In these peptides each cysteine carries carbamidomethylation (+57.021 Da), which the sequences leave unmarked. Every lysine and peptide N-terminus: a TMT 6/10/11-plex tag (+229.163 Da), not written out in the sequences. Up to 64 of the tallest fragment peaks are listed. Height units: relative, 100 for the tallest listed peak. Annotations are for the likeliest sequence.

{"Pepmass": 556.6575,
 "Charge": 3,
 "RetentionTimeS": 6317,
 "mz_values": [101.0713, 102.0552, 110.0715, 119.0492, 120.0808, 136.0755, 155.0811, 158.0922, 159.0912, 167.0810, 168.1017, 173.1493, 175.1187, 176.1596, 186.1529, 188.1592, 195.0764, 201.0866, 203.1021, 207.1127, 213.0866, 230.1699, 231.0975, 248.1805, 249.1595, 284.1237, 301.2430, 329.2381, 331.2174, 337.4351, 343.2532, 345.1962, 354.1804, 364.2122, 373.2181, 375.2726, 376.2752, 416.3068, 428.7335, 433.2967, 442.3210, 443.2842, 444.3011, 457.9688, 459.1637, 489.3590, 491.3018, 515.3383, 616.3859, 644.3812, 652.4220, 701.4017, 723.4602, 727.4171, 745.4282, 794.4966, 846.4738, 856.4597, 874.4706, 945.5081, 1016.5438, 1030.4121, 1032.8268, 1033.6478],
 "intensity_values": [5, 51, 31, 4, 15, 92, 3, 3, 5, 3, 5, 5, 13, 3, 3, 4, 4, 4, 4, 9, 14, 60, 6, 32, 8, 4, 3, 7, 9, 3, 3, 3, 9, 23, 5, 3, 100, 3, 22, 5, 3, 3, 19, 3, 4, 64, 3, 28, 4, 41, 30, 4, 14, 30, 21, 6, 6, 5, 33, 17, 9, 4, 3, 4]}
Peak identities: 376.2752 y1 +K; 489.3590 y2 +L; 652.4220 y3 +Y; 723.4602 y4 +A; 794.4966 y5 +A; 331.2174 b1 +T; 444.3011 b2 +I; 515.3383 b3 +A; 644.3812 b4 +E; 745.4282 b5 +T; 874.4706 b6 +E; 945.5081 b7 +A; 1016.5438 b8 +A; 727.4171 b5-H2O; 856.4597 b6-H2O; 416.3068 a2; 616.3859 a4; 846.4738 a6; 201.0866 internal AE; 203.1021 internal ET-CO; 213.0866 internal ET-H2O; 231.0975 internal ET; 102.0552 Imm-E; 136.0755 Imm-Y; 230.1699 tag ion
First choice: TIAETEAAYLK (99%)
Formula: C70[13C]8H128N14[15N]2O23
Monoisotopic mass: 1666.9547 Da
Precursor mass error: -2.4 ppm
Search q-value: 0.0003
Protein match: Microtubule nucleation factor SSNA1 (Ssna1, Q9JJ94)
Measured neutral mass: 1666.951 Da

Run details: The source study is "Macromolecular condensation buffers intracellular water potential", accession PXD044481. Biological source: Mus musculus. Sample details: material: primary lung fibroblasts; tmt channels: control, hypoosmotic, hyperosmotic, low temperature, high temperature (duplicates) mixed in one run. Digest: trypsin. The instrument in this experiment was Q Exactive; ions were fragmented by HCD.